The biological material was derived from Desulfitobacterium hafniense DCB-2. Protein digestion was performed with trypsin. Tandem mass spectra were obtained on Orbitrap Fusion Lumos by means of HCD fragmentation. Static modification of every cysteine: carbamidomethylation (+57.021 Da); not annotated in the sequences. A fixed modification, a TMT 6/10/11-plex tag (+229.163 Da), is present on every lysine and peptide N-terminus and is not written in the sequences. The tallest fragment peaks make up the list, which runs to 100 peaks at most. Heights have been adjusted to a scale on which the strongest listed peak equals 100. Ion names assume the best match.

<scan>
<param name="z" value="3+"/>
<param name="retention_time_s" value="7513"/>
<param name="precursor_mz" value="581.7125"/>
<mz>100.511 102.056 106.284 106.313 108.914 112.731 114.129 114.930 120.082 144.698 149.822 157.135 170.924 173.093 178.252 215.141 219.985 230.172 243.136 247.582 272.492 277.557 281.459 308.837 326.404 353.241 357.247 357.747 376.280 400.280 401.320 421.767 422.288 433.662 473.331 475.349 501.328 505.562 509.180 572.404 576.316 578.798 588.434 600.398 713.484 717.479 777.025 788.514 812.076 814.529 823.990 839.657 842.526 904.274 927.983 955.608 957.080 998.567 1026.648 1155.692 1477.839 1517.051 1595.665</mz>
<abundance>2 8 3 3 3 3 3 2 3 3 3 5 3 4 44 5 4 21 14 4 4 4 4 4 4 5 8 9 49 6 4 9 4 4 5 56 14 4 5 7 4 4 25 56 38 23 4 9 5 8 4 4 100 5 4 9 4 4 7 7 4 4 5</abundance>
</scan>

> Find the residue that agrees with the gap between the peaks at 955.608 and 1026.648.
It works out to 71.040, which fits alanine (A) (residue mass 71.037).

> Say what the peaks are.
376.280 = y1 +K; 475.349 = y2 +V; 588.434 = y3 +L; 717.479 = y4 +E; 788.514 = y5 +A; 400.280 = b2 +GL; 501.328 = b3 +T; 600.398 = b4 +V; 713.484 = b5 +L; 842.526 = b6 +E; 955.608 = b7 +L; 1026.648 = b8 +A; 1155.692 = b9 +E; 473.331 = a3; 572.404 = a4; 814.529 = a6; 215.141 = LT internal; 243.136 = LE internal; 102.056 = imm(E); 230.172 = whole tag

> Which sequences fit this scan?
GLTVLELAELVK
Estimated confidence: 99%

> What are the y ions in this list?
y1, y2, y3, y4 and y5.

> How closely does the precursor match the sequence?
Calculation gives m/z 581.7059, hence an error of +11.3 ppm.

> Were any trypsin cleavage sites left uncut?
Count: 0.

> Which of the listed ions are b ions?
b2, b3, b4, b5, b6, b7, b8 and b9.